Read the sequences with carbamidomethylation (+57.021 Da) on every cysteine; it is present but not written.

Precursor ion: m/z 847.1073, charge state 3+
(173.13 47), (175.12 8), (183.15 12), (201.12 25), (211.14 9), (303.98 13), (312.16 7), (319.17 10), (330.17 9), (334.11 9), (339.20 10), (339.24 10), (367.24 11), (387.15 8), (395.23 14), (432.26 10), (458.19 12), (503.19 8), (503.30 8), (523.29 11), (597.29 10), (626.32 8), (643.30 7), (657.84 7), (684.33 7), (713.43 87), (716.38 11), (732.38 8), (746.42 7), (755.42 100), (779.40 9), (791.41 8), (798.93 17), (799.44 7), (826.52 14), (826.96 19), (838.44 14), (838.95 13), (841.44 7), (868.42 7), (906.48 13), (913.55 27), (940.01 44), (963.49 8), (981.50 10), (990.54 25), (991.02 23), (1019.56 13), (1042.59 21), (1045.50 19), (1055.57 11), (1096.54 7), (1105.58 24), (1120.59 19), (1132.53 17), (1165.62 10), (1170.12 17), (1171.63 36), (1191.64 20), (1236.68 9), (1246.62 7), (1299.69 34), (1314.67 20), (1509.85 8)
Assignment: SLETETPEPLKPTEEENLEILK, good
Modifications: none; Error: +1.9 ppm; Intensity explained: 25%; Cleavages seen: 6 of 21; Protein's organism: Bos taurus; Precursor neutral mass: 2538.300 Da; Order taken from the database: S1-L2, T4-E5, P7-E8, P9-K11, P12-K22
Assigned peaks: 173.13 (a2); 201.12 (b2); 312.16 (b3-H2O); 330.17 (b3); 339.24 (int. PLK); 643.30 (b6-H2O); 657.84 (y11++); 826.96 (y14++); 841.44 (prec-NH3+++); 940.01 (y16++); 990.54 (y17++); 1105.58 (y19++); 1170.12 (y20++); 1314.67 (y11)

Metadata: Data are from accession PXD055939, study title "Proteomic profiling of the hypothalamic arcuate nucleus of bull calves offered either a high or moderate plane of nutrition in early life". The biological source of the sample is Bos taurus. The sample: material: hypothalamic arcuate nucleus. For digestion, trypsin was used. Mass spectrometer: Q Exactive HF. Fragmentation method: HCD.